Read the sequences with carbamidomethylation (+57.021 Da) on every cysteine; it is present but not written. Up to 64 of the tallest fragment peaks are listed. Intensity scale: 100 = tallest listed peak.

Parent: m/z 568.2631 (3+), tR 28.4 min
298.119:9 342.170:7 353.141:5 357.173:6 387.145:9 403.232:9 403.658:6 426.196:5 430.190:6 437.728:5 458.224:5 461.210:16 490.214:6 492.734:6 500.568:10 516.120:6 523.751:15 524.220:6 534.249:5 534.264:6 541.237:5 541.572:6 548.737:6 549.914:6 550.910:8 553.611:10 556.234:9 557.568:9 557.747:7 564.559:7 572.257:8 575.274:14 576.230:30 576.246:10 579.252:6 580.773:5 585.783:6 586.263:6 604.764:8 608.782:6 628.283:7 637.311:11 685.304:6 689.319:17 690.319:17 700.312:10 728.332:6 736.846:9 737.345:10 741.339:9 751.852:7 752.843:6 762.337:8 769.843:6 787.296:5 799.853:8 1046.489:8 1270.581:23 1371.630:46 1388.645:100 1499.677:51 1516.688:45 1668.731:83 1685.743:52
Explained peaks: 461.210 (y4), 576.230 (y5 +D), 689.319 (y6 +I), 437.728 (y8++ +GK), 1046.489 (y10 +GD), 523.751 (y10++), 580.773 (y11++ +N), 637.311 (y12++ +L), 1388.645 (y13 +D), 1516.688 (y14 +Q), 572.257 (y11-NH3++), 1371.630 (y13-NH3), 1499.677 (y14-NH3), 298.119 (b2-NH3)
Possible identities:
#1 WQDLNGDGKIDGNDR	firm
Formula: C70H107N23O27; Calculated mass: 1701.7707 Da; Mass error: -1.9 ppm; Intensity explained: 42%; Cleavages seen: 9 of 14; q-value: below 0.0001; Protein match: TonB-linked outer membrane protein, SusC/RagA family (SAMN05444388_101374, A0A1M5GE35); Location: 862-876; Taxon: Flavobacterium johnsoniae

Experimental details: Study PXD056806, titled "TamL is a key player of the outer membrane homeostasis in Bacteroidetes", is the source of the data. Sample organism: Flavobacterium johnsoniae. Recorded for this sample: medium: CYE medium. enzyme=trypsin. For these measurements the instrument was timsTOF Pro.